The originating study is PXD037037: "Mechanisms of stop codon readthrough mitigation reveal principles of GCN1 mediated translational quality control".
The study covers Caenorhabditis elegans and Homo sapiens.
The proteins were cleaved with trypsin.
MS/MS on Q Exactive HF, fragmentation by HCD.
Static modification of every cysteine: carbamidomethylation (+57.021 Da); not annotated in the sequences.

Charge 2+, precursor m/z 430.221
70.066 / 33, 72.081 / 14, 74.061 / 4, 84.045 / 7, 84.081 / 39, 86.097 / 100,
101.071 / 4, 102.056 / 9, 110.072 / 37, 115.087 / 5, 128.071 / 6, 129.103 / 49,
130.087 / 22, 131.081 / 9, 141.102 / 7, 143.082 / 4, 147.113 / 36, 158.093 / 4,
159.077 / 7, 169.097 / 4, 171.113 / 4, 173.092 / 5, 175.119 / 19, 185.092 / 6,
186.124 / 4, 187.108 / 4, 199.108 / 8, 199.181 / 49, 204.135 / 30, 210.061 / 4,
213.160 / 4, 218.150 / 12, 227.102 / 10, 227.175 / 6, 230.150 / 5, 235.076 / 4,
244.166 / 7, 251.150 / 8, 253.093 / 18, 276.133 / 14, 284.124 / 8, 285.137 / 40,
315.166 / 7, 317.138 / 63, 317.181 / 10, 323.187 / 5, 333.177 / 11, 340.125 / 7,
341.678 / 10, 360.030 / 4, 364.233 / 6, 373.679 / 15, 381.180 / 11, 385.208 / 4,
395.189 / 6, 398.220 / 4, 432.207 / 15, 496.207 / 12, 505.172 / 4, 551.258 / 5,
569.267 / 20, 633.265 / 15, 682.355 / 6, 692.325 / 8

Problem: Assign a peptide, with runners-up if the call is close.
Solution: LLHDSM[Oxidation]K
Est. probability: 0.99

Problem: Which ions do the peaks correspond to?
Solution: immonium K-NH3 (84.081), immonium L/I (86.097), immonium H (110.072), y1-H2O (129.103), y1-NH3 (130.087), y1 (147.113), a2 (199.181), b2 (227.175), y2-CH4SO (230.150), int SM[Oxidation] (235.076), int LH (251.150), int HD (253.093), y5-CH4SO^2 (285.137), y5^2 (317.138), y3-CH4SO (317.181), int HDS (340.125), y6-CH4SO^2 (341.678), b3 (364.233), y6^2 (373.679), y3 (381.180), parent-CH4SO^2 (398.220), y4-CH4SO (432.207), y4 (496.207), y5-CH4SO (569.267), y5 (633.265), y6-CH4SO (682.355)

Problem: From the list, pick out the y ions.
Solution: y1, y3, y4, y5 and y6.

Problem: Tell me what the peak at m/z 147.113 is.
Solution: The ion at m/z 147.113 is y1, corresponding to the last residue (K), charge 1+.

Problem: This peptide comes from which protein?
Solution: Annexin (nex-2, Q27512, Caenorhabditis elegans), residues 430 to 436.